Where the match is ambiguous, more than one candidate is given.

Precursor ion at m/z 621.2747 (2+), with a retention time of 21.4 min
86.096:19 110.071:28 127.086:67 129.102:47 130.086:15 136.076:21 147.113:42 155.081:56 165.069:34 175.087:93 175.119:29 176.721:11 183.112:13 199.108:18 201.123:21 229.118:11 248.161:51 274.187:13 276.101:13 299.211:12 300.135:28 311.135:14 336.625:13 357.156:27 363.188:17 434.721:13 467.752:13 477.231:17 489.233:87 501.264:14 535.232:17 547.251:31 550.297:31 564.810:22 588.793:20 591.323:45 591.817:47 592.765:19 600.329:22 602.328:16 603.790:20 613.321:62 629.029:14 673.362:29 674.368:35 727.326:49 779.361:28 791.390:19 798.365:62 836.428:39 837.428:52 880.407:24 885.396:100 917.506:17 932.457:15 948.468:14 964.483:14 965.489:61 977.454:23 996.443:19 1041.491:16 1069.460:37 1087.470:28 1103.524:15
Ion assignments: y1 147.11 | y2 248.16 | y3 363.19 | y4 477.23 | y6 727.33 | y7 798.37 | y8 885.40 | y9 1087.47 | y10++ 592.77 | b2 155.08 | b3 357.16 | y1-H2O 129.10 | y1-NH3 130.09 | y9-H2O 1069.46 | y9-H2O++ 535.23 | a2 127.09 | immonium Y 136.08
Assignment: GPW(ox)SASYNDTK [0.90]
Molecular formula: C54H76N14O20
Theoretical neutral mass: 1240.5360 Da
Mass error: -1.0 ppm
Explained intensity: 35%
Cleavages seen: 9 of 10
Measured neutral mass: 1240.535 Da
Order taken from the database: S6-Y7

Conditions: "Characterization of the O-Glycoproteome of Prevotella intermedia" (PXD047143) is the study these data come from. The sample is from Prevotella intermedia ATCC 25611 = DSM 20706. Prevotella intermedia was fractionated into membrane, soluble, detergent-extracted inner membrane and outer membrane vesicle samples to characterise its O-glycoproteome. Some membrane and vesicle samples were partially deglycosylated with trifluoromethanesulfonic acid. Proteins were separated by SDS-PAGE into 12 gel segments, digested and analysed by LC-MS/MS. Conditions of this sample: strain: ATCC 25611. The digestion used trypsin. The spectra were recorded on Orbitrap Fusion Lumos.